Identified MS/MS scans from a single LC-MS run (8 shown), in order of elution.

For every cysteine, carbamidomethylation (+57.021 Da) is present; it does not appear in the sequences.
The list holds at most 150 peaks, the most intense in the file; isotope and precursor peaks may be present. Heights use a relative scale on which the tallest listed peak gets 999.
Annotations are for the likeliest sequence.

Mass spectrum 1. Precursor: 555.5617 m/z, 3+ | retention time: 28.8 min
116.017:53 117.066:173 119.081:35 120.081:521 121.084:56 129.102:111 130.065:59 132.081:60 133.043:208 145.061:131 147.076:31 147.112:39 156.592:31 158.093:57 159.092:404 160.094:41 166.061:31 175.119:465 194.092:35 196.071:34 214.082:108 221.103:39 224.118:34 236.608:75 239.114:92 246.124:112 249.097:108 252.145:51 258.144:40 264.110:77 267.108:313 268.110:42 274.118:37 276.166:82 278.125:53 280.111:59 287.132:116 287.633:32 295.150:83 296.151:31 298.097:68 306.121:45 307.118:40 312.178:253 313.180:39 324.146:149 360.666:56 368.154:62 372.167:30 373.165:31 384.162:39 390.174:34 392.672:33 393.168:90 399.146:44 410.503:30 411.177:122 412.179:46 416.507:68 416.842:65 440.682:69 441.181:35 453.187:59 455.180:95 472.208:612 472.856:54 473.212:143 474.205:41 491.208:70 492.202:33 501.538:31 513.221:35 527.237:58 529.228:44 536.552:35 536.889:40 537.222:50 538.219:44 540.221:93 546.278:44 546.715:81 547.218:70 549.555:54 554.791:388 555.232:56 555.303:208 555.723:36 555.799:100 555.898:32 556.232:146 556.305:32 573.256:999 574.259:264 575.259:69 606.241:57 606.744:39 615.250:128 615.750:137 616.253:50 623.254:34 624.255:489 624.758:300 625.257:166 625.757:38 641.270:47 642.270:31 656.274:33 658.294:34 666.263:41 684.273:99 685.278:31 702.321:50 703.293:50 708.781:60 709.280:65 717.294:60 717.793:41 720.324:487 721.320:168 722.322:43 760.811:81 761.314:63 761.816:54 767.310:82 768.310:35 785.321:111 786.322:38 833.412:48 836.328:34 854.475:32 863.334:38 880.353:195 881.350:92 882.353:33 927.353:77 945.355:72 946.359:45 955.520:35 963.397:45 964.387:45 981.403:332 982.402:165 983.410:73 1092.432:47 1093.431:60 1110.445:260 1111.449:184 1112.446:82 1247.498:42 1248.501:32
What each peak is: 175.119 y1 +R; 312.178 y2 +H; 156.592 y2++; 472.208 y3 +C; 236.608 y3++; 573.256 y4 +T; 287.132 y4++; 720.324 y5 +F; 360.666 y5++; 880.353 y6 +C; 440.682 y6++; 981.403 y7 +T; 491.208 y7++; 1110.445 y8 +E; 1247.498 y9 +H; 624.255 y9++; 717.294 y10++ +W; 760.811 y11++ +S; 536.552 y12+++ +S; 145.061 b2 +GS; 684.273 b6; 785.321 b7 +T; 393.168 b7++; 945.355 b8 +C; 546.715 b9++ +F; 158.093 y1-NH3; 295.150 y2-NH3; 455.180 y3-NH3; 278.125 y4-H2O++; 702.321 y5-H2O; 703.293 y5-NH3; 863.334 y6-NH3; 963.397 y7-H2O; 615.250 y9-H2O++; 708.781 y10-NH3++; 214.082 b3-H2O; 537.222 b5-H2O; 666.263 b6-H2O; 767.310 b7-H2O; 384.162 b7-H2O++; 117.066 a2; 656.274 a6; 549.555 prec-H2O+++; 239.114 int HE-CO; 246.124 int SW-CO; 249.097 int HE-H2O; 267.108 int HE; 274.118 int SW; 296.151 int WH-CO; 298.097 int CH; 324.146 int WH; 368.154 int HET; 399.146 int TCH; 411.177 int SWH; 453.187 int WHE; 540.221 int SWHE; 120.081 immonium F; 133.043 immonium C(cam); 159.092 immonium W; 121.084 immonium F iso1; 160.094 immonium W iso1; 268.110 int HE iso1; 287.633 y4++ iso1; 313.180 y2 iso1; 412.179 int SWH iso1; 441.181 y6++ iso1; 473.212 y3 iso1; 536.889 y12+++ iso1; 547.218 b9++ iso1; 574.259 y4 iso1; 575.259 y4 iso2; 615.750 y9-H2O++ iso1; 616.253 y9-H2O++ iso2; 624.758 y9++ iso1; 625.257 y9++ iso2; 625.757 y9++ iso3; 685.278 b6 iso1; 709.280 y10-NH3++ iso1; 717.793 y10++ iso1; 761.314 y11++ iso1; 761.816 y11++ iso2; 768.310 b7-H2O iso1; 786.322 b7 iso1; 881.350 y6 iso1; 882.353 y6 iso2; 946.359 b8 iso1; 982.402 y7 iso1; 983.410 y7 iso2; 1111.449 y8 iso1; 1112.446 y8 iso2; 1248.501 y9 iso1
Sequences that fit: {"GSSWHETCFTCHR": 0.99}
Modified residues: only the fixed ones
Monoisotopic mass: 1663.6620 Da
Backbone bonds with an ion: 12 of 12

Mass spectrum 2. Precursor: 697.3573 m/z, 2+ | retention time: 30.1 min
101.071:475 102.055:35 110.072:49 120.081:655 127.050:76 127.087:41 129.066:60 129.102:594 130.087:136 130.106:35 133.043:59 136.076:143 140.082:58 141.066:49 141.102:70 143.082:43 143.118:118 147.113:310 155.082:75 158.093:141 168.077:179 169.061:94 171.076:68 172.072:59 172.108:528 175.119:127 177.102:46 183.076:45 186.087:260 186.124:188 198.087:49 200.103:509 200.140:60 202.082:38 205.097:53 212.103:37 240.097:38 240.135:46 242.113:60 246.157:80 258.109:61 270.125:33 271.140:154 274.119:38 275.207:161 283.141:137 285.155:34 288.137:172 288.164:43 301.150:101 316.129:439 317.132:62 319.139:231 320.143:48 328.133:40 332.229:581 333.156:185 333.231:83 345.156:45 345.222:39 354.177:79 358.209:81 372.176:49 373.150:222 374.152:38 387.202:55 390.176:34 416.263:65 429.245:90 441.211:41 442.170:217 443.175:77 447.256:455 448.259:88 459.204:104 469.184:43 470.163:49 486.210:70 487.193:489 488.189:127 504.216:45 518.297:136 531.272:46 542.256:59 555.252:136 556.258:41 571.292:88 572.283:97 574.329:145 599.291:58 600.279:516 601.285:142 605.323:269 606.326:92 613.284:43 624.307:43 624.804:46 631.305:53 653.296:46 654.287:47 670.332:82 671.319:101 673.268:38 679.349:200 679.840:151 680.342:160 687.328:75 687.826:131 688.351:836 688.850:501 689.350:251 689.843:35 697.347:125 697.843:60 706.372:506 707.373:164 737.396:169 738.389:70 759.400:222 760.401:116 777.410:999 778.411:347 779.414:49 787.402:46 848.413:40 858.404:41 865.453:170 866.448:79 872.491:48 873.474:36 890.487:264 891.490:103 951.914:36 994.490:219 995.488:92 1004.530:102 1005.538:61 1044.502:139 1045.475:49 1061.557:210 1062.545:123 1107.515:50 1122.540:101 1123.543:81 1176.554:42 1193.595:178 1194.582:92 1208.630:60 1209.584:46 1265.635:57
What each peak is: 147.113 y1 +K; 275.207 y2 +K; 332.229 y3 +G; 447.256 y4 +D; 518.297 y5 +A; 605.323 y6 +S; 706.372 y7 +T; 777.410 y8 +A; 890.487 y9 +I; 1004.530 y10 +N; 1061.557 y11 +G; 1208.630 y12 +F; 1265.635 y13 +G; 186.087 b2 +QG; 333.156 b3 +F; 390.176 b4 +G; 504.216 b5 +N; 688.351 b7 +IA; 624.307 b13++; 129.102 y1-H2O; 130.087 y1-NH3; 429.245 y4-H2O; 759.400 y8-H2O; 872.491 y9-H2O; 873.474 y9-NH3; 168.077 b2-H2O; 169.061 b2-NH3; 316.129 b3-NH3; 373.150 b4-NH3; 486.210 b5-H2O; 487.193 b5-NH3; 599.291 b6-H2O; 600.279 b6-NH3; 670.332 b7-H2O; 671.319 b7-NH3; 858.404 b9-H2O; 101.071 a1; 158.093 a2; 172.072 int GN; 177.102 int GF-CO; 186.124 int GK; 205.097 int GF; 285.155 int GNI; 301.150 int DGK; 319.139 int FGN; 120.081 immonium F; 130.106 y1-H2O iso1; 317.132 b3-NH3 iso1; 320.143 int FGN iso1; 333.231 y3 iso1; 374.152 b4-NH3 iso1; 448.259 y4 iso1; 601.285 b6-NH3 iso1; 606.326 y6 iso1; 624.804 b13++ iso1; 689.350 b7 iso1; 707.373 y7 iso1; 760.401 y8-H2O iso1; 778.411 y8 iso1; 779.414 y8 iso2; 891.490 y9 iso1; 1005.538 y10 iso1
Sequences that fit: {"QGFGNIATSADGKK": 0.99}
Modified residues: none
Monoisotopic mass: 1392.6997 Da
Backbone bonds with an ion: 13 of 13

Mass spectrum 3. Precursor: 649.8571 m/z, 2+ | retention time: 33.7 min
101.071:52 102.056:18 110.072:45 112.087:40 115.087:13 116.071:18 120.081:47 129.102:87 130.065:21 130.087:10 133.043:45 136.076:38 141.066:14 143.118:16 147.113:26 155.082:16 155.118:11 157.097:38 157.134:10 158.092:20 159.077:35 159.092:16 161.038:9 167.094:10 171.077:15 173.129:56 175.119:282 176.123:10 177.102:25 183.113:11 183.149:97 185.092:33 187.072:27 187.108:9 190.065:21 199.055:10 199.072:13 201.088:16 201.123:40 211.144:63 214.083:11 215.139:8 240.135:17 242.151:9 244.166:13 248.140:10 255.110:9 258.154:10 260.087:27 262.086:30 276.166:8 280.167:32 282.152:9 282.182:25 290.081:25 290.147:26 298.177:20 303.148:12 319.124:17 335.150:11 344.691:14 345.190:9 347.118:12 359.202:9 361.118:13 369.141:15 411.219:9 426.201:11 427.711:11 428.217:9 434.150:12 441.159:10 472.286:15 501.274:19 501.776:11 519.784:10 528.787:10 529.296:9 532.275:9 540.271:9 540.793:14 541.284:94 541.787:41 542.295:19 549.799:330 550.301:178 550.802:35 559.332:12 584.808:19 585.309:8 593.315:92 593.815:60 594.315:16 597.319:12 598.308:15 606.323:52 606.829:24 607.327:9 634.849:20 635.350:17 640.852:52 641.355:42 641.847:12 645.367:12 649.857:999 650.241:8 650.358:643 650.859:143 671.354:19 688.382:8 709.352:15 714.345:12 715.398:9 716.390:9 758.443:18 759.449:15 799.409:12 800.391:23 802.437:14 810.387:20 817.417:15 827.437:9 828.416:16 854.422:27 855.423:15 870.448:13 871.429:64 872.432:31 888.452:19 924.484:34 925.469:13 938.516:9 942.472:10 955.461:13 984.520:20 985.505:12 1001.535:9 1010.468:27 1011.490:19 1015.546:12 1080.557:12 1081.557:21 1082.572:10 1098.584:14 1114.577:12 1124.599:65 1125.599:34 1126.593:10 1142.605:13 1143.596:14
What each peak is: 175.119 y1 +R; 290.147 y2 +D; 559.332 y4 +LR; 688.382 y5 +E; 344.691 y5++; 817.417 y6 +E; 888.452 y7 +A; 1001.535 y8 +L; 501.274 y8++; 1098.584 y9 +P; 549.799 y9++; 593.315 y10++ +S; 201.123 b2 +LS; 298.177 b3 +P; 1124.599 b10; 158.092 y1-NH3; 671.354 y5-NH3; 799.409 y6-H2O; 800.391 y6-NH3; 870.448 y7-H2O; 871.429 y7-NH3; 984.520 y8-NH3; 1081.557 y9-NH3; 540.793 y9-H2O++; 541.284 y9-NH3++; 584.808 y10-NH3++; 183.113 b2-H2O; 280.167 b3-H2O; 173.129 a2; 640.852 prec-H2O++; 649.857 prec++; 157.097 int SP-CO; 183.149 int PL-CO; 185.092 int SP; 201.088 int AE; 211.144 int PL; 282.182 int PLA; 540.271 int PLAEE; 102.056 immonium E; 112.087 immonium R-NH3; 176.123 y1 iso1; 345.190 y5++ iso1; 501.776 y8++ iso1; 541.787 y9-NH3++ iso1; 550.301 y9++ iso1; 550.802 y9++ iso2; 585.309 y10-NH3++ iso1; 593.815 y10++ iso1; 594.315 y10++ iso2; 641.355 prec-H2O++ iso1; 650.358 prec++ iso1; 650.859 prec++ iso2; 872.432 y7-NH3 iso1; 1125.599 b10 iso1; 1126.593 b10 iso2
Sequences that fit: {"LSPLAEELRDR": 0.99}
Modified residues: none
Monoisotopic mass: 1297.6990 Da
Backbone bonds with an ion: 9 of 10

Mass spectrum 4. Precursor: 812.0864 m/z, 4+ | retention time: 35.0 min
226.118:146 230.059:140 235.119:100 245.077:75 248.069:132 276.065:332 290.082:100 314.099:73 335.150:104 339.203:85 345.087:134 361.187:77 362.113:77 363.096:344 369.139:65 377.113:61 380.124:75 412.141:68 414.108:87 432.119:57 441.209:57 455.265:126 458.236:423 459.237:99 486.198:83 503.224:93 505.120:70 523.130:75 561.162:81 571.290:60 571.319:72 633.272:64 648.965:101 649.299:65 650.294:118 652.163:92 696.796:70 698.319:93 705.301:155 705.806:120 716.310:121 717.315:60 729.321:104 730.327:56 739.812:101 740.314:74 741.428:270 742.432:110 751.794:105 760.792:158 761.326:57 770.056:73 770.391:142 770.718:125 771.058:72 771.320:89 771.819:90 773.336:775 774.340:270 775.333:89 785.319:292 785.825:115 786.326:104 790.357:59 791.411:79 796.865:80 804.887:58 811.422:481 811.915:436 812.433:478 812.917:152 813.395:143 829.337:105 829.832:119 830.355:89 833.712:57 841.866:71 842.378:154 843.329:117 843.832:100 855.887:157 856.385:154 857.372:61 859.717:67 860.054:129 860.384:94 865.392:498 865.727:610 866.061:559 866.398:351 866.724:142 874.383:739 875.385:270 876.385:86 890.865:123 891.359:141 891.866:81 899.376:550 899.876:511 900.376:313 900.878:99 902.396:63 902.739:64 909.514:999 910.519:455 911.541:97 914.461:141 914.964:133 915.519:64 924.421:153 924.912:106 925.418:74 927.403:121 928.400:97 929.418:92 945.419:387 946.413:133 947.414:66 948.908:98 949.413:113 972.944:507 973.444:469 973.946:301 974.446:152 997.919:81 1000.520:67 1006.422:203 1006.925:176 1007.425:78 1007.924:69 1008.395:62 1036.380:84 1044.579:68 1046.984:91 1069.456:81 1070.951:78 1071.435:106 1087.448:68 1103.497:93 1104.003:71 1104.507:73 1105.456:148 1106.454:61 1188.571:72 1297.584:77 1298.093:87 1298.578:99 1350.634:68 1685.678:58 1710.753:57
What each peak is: 361.187 y3 +ADR; 458.236 y4 +P; 571.319 y5 +I; 741.428 y7 +GL; 909.514 y9 +PA; 455.265 y9++; 1710.753 y16; 855.887 y16++; 924.421 y17++ +H; 972.944 y18++ +P; 648.965 y18+++; 1103.497 y20++ +NF; 790.357 y21+++ +Y; 1297.584 y24++ +PGA; 865.392 y24+++; 276.065 b2 +CD; 363.096 b3 +S; 523.130 b4 +C; 652.163 b5 +E; 441.209 y4-NH3; 345.087 b3-H2O; 505.120 b4-H2O; 248.069 a2; 226.118 int PGA; 339.203 int PAGL; 377.113 int SCE; 503.224 int PGAYN; 650.294 int PGAYNF; 459.237 y4 iso1; 649.299 y18+++ iso1; 742.432 y7 iso1; 856.385 y16++ iso1; 865.727 y24+++ iso1; 866.061 y24+++ iso2; 866.398 y24+++ iso3; 910.519 y9 iso1; 973.444 y18++ iso1; 973.946 y18++ iso2; 974.446 y18++ iso3; 1104.003 y20++ iso1; 1104.507 y20++ iso2; 1298.093 y24++ iso1
Sequences that fit: {"CDSCEPGAYNFPHCEAGSCHPAGLIPADR": 0.99}
Modified residues: only the fixed ones
Monoisotopic mass: 3244.3219 Da
Backbone bonds with an ion: 14 of 28

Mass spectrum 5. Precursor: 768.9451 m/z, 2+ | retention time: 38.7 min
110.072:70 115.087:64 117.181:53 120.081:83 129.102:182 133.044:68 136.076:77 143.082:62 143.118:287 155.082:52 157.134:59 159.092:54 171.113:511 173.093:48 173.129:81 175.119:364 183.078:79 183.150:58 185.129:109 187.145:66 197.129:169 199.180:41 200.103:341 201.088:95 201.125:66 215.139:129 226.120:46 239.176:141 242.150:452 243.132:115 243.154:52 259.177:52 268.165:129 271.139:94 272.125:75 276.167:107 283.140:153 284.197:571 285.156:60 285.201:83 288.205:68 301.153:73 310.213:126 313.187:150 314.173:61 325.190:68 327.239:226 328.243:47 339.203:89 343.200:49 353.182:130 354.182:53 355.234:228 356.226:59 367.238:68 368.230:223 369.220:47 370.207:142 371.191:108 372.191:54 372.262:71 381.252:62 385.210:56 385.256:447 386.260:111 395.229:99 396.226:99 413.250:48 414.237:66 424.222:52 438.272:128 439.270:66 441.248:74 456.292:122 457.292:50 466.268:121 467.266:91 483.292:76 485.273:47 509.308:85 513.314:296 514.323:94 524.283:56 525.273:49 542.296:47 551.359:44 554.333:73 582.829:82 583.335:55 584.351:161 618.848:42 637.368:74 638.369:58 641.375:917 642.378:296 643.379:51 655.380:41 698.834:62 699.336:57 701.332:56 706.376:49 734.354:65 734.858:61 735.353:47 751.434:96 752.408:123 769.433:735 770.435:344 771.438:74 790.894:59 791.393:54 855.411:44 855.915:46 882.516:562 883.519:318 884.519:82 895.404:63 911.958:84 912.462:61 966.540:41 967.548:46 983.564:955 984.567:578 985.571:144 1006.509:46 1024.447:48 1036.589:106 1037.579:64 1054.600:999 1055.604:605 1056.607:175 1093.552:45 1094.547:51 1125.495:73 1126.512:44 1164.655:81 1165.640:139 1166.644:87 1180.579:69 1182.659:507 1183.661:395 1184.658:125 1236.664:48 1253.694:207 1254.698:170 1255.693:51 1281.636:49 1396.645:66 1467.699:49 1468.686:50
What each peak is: 175.119 y1 +R; 288.205 y2 +L; 385.256 y3 +P; 456.292 y4 +A; 513.314 y5 +G; 584.351 y6 +A; 641.375 y7 +G; 882.516 y9 +LQ; 983.564 y10 +T; 1054.600 y11 +A; 1182.659 y12 +Q; 1253.694 y13 +A; 171.113 b2 +LG; 284.197 b3 +L; 355.234 b4 +A; 483.292 b5 +Q; 554.333 b6 +A; 655.380 b7 +T; 368.230 y3-NH3; 439.270 y4-NH3; 752.408 y8-NH3; 966.540 y10-NH3; 1036.589 y11-H2O; 1037.579 y11-NH3; 1164.655 y12-H2O; 1165.640 y12-NH3; 582.829 y12-H2O++; 1236.664 y13-NH3; 466.268 b5-NH3; 637.368 b7-H2O; 751.434 b8-NH3; 143.118 a2; 327.239 a4; 155.082 int AT-H2O; 157.134 int LA-CO; 173.093 int AT; 185.129 int LA; 187.145 int TL-CO; 197.129 int TL-H2O; 200.103 int AQ; 215.139 int TL; 226.120 int GAP; 242.150 int LQ; 271.139 int AQA; 283.140 int QAT-H2O; 301.153 int QAT; 313.187 int LAQ; 325.190 int TLQ-H2O; 339.203 int GAPL; 343.200 int TLQ; 370.207 int GLAQ; 414.237 int QATL; 243.154 int LQ iso1; 285.201 b3 iso1; 328.243 a4 iso1; 386.260 y3 iso1; 457.292 y4 iso1; 583.335 y12-H2O++ iso1; 638.369 b7-H2O iso1; 642.378 y7 iso1; 643.379 y7 iso2; 883.519 y9 iso1; 884.519 y9 iso2; 967.548 y10-NH3 iso1; 984.567 y10 iso1; 985.571 y10 iso2; 1055.604 y11 iso1; 1056.607 y11 iso2; 1166.644 y12-NH3 iso1; 1183.661 y12 iso1; 1184.658 y12 iso2; 1254.698 y13 iso1; 1255.693 y13 iso2
Sequences that fit: {"LGLAQATLQGAGAPLR": 0.99}
Modified residues: none
Monoisotopic mass: 1535.8784 Da
Backbone bonds with an ion: 13 of 15

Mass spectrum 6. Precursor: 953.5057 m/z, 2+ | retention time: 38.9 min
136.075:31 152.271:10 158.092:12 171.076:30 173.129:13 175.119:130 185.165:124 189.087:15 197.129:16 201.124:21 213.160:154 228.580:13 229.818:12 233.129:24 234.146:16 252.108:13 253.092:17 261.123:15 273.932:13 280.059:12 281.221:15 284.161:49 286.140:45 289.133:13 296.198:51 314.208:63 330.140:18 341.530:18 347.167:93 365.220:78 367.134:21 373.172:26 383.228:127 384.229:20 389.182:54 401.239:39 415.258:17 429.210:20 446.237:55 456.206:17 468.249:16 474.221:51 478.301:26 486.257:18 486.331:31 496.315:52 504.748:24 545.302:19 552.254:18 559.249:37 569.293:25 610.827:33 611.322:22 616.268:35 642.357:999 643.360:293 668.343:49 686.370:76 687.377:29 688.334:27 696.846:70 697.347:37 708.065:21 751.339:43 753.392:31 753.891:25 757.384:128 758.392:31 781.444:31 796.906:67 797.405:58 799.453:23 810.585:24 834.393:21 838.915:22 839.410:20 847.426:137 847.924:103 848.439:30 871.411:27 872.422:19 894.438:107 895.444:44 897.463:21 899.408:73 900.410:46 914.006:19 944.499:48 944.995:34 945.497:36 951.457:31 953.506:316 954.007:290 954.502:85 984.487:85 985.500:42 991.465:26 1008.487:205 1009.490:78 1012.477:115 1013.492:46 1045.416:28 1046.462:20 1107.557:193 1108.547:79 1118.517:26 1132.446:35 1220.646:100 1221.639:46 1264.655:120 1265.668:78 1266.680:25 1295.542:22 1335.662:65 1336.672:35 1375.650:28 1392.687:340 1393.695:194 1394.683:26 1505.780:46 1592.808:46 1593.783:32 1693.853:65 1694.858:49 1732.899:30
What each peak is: 175.119 y1 +R; 347.167 y3 +GD; 446.237 y4 +V; 545.302 y5 +V; 642.357 y6 +P; 757.384 y7 +D; 894.438 y8 +H; 1008.487 y9 +N; 504.748 y9++; 1107.557 y10 +V; 1220.646 y11 +I; 610.827 y11++; 1335.662 y12 +D; 668.343 y12++; 1392.687 y13 +G; 696.846 y13++; 1505.780 y14 +I; 753.392 y14++; 1592.808 y15 +S; 796.906 y15++; 1693.853 y16 +T; 847.426 y16++; 213.160 b2 +LV; 314.208 b3 +T; 401.239 b4 +S; 686.370 b7 +IGD; 799.453 b8 +I; 1264.655 b12; 158.092 y1-NH3; 330.140 y3-NH3; 429.210 y4-NH3; 991.465 y9-NH3; 1375.650 y13-NH3; 688.334 y13-NH3++; 838.915 y16-NH3++; 296.198 b3-H2O; 383.228 b4-H2O; 496.315 b5-H2O; 781.444 b8-H2O; 185.165 a2; 944.499 prec-H2O++; 953.506 prec++; 171.076 int TS-H2O; 173.129 int VT-CO; 189.087 int TS; 197.129 int PV; 201.124 int VT; 252.108 int NH; 253.092 int HD; 286.140 int IGD; 367.134 int NHD; 373.172 int SIGD; 468.249 int PVVGD; 384.229 b4-H2O iso1; 643.360 y6 iso1; 687.377 b7 iso1; 697.347 y13++ iso1; 753.891 y14++ iso1; 758.392 y7 iso1; 797.405 y15++ iso1; 839.410 y16-NH3++ iso1; 847.924 y16++ iso1; 895.444 y8 iso1; 944.995 prec-H2O++ iso1; 945.497 prec-H2O++ iso2; 954.007 prec++ iso1; 954.502 prec++ iso2; 1009.490 y9 iso1; 1221.639 y11 iso1; 1265.668 b12 iso1; 1266.680 b12 iso2; 1336.672 y12 iso1; 1393.695 y13 iso1; 1694.858 y16 iso1
Sequences that fit: {"LVTSIGDIVNHDPVVGDR": 0.99}
Modified residues: none
Monoisotopic mass: 1904.9956 Da
Backbone bonds with an ion: 15 of 17

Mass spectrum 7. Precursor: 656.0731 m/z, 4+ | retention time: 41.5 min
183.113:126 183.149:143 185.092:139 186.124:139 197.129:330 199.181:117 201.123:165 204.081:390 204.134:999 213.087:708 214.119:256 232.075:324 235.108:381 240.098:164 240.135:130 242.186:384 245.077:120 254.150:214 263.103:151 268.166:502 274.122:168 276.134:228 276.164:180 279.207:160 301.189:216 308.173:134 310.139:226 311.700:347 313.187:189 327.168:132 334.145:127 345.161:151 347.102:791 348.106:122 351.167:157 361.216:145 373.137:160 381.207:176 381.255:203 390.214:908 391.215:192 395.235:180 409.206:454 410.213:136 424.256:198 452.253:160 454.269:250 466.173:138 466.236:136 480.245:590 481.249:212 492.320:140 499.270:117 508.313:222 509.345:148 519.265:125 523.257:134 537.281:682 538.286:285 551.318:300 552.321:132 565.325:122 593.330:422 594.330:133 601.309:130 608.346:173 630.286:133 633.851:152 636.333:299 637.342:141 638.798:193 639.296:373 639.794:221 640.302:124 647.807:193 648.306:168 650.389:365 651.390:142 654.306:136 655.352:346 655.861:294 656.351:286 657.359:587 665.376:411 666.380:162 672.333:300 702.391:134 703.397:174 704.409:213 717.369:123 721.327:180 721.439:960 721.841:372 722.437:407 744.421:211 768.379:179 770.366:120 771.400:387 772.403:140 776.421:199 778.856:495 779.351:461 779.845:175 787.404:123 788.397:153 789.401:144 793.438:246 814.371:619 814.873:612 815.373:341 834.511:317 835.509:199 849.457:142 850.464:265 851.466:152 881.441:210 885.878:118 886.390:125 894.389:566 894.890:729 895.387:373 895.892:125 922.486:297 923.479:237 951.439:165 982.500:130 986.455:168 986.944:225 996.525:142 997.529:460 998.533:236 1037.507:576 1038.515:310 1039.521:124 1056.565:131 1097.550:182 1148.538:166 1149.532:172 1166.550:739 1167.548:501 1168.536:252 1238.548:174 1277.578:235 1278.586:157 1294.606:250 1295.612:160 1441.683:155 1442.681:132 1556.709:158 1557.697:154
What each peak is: 204.134 y2 +GK; 390.214 y3 +W; 537.281 y4 +F; 665.376 y5 +K; 793.438 y6 +Q; 922.486 y7 +E; 1037.507 y8 +D; 519.265 y8++; 1166.550 y9 +E; 1294.606 y10 +Q; 647.807 y10++; 1441.683 y11 +F; 1556.709 y12 +D; 778.856 y12++; 814.371 y13++ +A; 894.389 y14++ +C; 986.455 y16++ +AL; 242.186 b2 +LK; 454.269 b4 +PD; 551.318 b5 +P; 276.164 b5++; 650.389 b6 +V; 361.216 b7++ +A; 834.511 b8 +L; 186.124 y2-H2O; 776.421 y6-NH3; 1148.538 y9-H2O; 1149.532 y9-NH3; 1277.578 y10-NH3; 638.798 y10-H2O++; 639.296 y10-NH3++; 885.878 y14-NH3++; 704.409 b7-NH3; 268.166 int PVA; 310.139 int PDP; 345.161 int ALC; 347.102 int CAD; 373.137 int QED; 409.206 int PDPV; 480.245 int PDPVA; 593.330 int PDPVAL; 348.106 int CAD iso1; 391.215 y3 iso1; 410.213 int PDPV iso1; 481.249 int PDPVA iso1; 538.286 y4 iso1; 552.321 b5 iso1; 594.330 int PDPVAL iso1; 639.794 y10-NH3++ iso1; 648.306 y10++ iso1; 651.390 b6 iso1; 666.380 y5 iso1; 779.351 y12++ iso1; 814.873 y13++ iso1; 815.373 y13++ iso2; 835.509 b8 iso1; 894.890 y14++ iso1; 895.387 y14++ iso2; 895.892 y14++ iso3; 1038.515 y8 iso1; 1039.521 y8 iso2; 1167.548 y9 iso1; 1278.586 y10-NH3 iso1; 1295.612 y10 iso1; 1442.681 y11 iso1
Sequences that fit: {"LKPDPVALCADFQEDEQKFWGK": 0.99}
Modified residues: only the fixed ones
Monoisotopic mass: 2620.2632 Da
Backbone bonds with an ion: 18 of 21

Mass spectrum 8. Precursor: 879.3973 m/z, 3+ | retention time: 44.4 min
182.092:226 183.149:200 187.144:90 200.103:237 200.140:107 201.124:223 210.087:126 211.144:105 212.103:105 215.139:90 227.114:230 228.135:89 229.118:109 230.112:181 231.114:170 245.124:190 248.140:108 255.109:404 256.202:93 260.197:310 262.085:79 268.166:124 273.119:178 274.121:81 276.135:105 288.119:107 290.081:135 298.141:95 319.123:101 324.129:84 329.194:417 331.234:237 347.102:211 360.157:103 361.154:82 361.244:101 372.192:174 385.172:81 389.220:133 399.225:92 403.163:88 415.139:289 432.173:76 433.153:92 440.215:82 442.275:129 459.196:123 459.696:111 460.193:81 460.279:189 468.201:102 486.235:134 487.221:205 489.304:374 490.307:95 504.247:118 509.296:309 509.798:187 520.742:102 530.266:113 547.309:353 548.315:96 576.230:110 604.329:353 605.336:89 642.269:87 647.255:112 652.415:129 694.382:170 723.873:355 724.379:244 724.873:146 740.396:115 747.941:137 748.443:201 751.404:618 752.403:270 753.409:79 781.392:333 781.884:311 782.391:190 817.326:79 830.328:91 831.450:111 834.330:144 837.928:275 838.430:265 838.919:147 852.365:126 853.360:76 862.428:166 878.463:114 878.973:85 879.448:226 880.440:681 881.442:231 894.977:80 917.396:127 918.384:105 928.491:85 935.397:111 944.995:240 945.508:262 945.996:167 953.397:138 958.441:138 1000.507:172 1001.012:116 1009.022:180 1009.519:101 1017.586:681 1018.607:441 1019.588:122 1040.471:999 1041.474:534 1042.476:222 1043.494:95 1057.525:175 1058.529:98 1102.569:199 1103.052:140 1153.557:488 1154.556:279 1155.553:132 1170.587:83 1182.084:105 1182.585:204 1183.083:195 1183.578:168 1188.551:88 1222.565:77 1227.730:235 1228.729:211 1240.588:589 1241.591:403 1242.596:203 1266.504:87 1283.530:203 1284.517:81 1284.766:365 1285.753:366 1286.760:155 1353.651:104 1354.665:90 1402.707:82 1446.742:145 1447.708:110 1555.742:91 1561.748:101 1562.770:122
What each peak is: 260.197 y2 +LK; 331.234 y3 +A; 460.279 y4 +E; 547.309 y5 +S; 694.382 y6 +F; 751.404 y7 +G; 1040.471 y9 +CE; 520.742 y9++; 1153.557 y10 +L; 1240.588 y11 +S; 1555.742 y14 +SDL; 276.135 b2 +QF; 389.220 b3 +L; 504.247 b4 +D; 852.365 b7 +CST; 953.397 b8 +T; 1283.530 b11 +QSD; 442.275 y4-H2O; 862.428 y8-H2O; 1222.565 y11-H2O; 372.192 b3-NH3; 486.235 b4-H2O; 487.221 b4-NH3; 647.255 b5-NH3; 935.397 b8-H2O; 1266.504 b11-NH3; 248.140 a2; 288.119 int SEA; 347.102 int CEG; 361.154 int SLC; 403.163 int LCE; 432.173 int TQSD; 548.315 y5 iso1; 752.403 y7 iso1; 753.409 y7 iso2; 1041.474 y9 iso1; 1042.476 y9 iso2; 1154.556 y10 iso1; 1155.553 y10 iso2; 1241.591 y11 iso1; 1242.596 y11 iso2
Sequences that fit: {"QFLDCSTTQSDLSLCEGFSEALK": 0.99}
Modified residues: only the fixed ones
Monoisotopic mass: 2635.1782 Da
Backbone bonds with an ion: 16 of 22

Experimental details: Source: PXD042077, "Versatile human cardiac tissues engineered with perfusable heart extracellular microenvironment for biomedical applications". Organism(s): Sus scrofa domesticus. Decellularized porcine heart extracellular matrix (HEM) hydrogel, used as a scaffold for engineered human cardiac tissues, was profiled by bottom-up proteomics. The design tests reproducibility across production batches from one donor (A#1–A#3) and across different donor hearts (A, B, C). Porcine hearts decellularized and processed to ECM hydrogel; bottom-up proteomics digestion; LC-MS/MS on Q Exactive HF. Recorded for this sample: material: decellularized heart extracellular matrix hydrogel. Cleavage enzyme: trypsin. Instrument: Q Exactive HF; fragmentation: HCD.